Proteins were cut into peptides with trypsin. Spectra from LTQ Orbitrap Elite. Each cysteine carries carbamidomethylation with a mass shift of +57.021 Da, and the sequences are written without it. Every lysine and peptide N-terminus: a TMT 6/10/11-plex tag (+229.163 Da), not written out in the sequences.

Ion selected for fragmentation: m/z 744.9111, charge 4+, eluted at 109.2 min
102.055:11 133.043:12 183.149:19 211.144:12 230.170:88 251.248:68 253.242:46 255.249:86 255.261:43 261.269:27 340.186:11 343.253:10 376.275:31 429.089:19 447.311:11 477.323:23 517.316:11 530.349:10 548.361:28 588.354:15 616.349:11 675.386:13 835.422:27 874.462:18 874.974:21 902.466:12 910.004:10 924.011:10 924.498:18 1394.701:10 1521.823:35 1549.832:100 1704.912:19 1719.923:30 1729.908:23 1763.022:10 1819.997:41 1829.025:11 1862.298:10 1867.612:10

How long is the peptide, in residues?
Length: 21 residues.

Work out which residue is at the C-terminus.
Lysine, written K.

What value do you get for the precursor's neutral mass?
Taking the proton mass 1.00728 off the m/z and then multiplying by 4 gives 2975.615 Da.

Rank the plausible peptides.
LSSASCVEEKPTVPLENEATK (prob. 0.99)

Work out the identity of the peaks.
y1 = 376.275, y2 = 477.323, y3 = 548.361, b1 = 343.253, b3 = 517.316, b4 = 588.354, b5 = 675.386, b6 = 835.422, b10 = 1549.832, b12(2+) = 874.462, b13(2+) = 924.011, y3-18 = 530.349, y6-18 = 902.466, b12-18 = 1729.908, a10 = 1521.823, internal-PLE = 340.186, internal-EEK = 616.349, E immonium = 102.055, C(cam) immonium = 133.043, cleaved tag = 230.170

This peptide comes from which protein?
Starch-binding domain-containing protein 1 (A0A3Q2DRS7), residues 29 to 49.